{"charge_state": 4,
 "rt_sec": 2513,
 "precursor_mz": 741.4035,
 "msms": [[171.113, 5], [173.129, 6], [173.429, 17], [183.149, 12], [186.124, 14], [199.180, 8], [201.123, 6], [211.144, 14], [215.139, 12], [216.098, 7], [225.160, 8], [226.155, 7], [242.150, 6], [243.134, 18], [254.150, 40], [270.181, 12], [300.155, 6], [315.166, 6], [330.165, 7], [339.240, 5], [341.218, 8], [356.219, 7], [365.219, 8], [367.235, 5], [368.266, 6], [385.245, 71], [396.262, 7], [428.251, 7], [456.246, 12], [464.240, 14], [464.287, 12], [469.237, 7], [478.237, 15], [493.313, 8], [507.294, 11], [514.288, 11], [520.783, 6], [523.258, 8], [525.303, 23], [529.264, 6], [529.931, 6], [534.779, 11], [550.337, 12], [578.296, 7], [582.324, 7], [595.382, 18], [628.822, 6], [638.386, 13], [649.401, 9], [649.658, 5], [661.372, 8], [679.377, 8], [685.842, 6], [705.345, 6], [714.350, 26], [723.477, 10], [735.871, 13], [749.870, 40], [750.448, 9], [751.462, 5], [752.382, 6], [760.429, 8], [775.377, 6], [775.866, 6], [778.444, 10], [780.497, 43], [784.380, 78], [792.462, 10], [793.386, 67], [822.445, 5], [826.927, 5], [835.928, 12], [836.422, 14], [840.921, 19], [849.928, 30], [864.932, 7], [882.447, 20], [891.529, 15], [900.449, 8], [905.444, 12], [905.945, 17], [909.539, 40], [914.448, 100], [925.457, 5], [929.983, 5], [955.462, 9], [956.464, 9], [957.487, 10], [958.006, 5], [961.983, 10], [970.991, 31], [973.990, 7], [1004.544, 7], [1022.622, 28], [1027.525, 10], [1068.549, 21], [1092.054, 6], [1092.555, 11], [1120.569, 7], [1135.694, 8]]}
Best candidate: VGLADKM(+15.99)SHISTGGGASLELLEGKPLPGVL (firm, 98%)
Mods: oxidation on M7; Chemical formula: C130H220N34O42S; Monoisotopic mass: 2961.5845 Da; Error: +0.1 ppm; Explained intensity: 73%; Bonds covered: 19 of 29; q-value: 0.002
Peaks accounted for: int. GL 171.113, int. IS-CO 173.129, int. PL-CO 183.149, int. GK 186.124, int. IS 201.123, int. PL 211.144, int. LE-CO 215.139, int. TGG 216.098, int. KP 226.155, int. GLA 242.150, int. LE 243.134, int. PGV 254.150, b3+ 270.181, int. LAD 300.155, int. ADK 315.166, int. SLE 330.165, int. KPL 339.240, b4+ 341.218, int. LEL 356.219, int. PLPG 365.219, y4-H2O+ 367.235, y4+ 385.245, int. GKPL 396.262, a5+ 428.251, b5+ 456.246, int. PLPGV 464.287, b9-H2O++ 469.237, b9++ 478.237, b17+++ 529.264, b10++ 534.779, b11++ 578.296, y6+ 595.382, b12++ 628.822, b14++ 685.842, b15-H2O++ 705.345, b15++ 714.350, y7+ 723.477, b16++ 749.870, y8+ 780.497, b17-H2O++ 784.380, b17++ 793.386, b18-H2O++ 840.921, b18++ 849.928, y9-H2O+ 891.529, b19-H2O++ 905.444, b19-NH3++ 905.945, y9+ 909.539, b19++ 914.448, b9+ 955.462, b9+ isotope 956.464, b20-H2O++ 961.983, b20++ 970.991, y10+ 1022.622, b21++ 1027.525, b10+ 1068.549, b22++ 1092.054, b22++ isotope 1092.555, b23++ 1120.569

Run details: The protein sample was treated with trypsin for digestion. The spectra come from Orbitrap Fusion, and fragmentation was by HCD.